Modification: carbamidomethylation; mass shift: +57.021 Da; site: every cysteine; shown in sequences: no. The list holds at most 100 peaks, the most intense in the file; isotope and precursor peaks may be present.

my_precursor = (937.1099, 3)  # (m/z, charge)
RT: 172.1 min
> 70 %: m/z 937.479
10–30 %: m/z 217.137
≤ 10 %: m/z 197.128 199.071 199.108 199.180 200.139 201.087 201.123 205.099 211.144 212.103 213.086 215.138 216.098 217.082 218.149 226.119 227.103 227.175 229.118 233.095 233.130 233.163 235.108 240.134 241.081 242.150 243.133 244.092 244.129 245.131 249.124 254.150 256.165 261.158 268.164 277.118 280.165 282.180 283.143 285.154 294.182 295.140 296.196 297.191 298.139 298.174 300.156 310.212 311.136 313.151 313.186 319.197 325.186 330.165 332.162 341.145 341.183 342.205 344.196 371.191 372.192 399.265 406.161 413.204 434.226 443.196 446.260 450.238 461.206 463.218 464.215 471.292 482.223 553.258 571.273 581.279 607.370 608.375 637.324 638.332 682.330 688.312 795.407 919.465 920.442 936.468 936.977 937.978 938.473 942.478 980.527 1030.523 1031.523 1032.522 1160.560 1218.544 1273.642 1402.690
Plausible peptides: {"MISEIDKDGSGTIDFEEFLTMMTAK": "90%"}
Calculated mass: 2808.2908 Da | Matched intensity: 18% | Backbone bonds with an ion: 10 of 24 | From protein: Caltractin (P05434) | Taxon: Chlamydomonas reinhardtii | Observed mass: 2808.308 Da
Matched peaks:
y2 +AK	218.149
y3 +T	319.197
y4 +M	450.238
y5 +M	581.279
y6 +T	682.330
y7 +L	795.407
y8 +F	942.478
b2 +MI	245.131
b3 +S	332.162
b4 +E	461.206
y2-H2O	200.139
y2-NH3	201.123
b4-H2O	443.196
a2	217.137
int. ISE	330.165
int. FEE	406.161

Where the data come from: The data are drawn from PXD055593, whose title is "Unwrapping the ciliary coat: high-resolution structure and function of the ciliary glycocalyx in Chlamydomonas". The biological source of the sample is Chlamydomonas reinhardtii. Protein cleavage by trypsin. The instrument in this experiment was Q Exactive HF; ions were fragmented by HCD.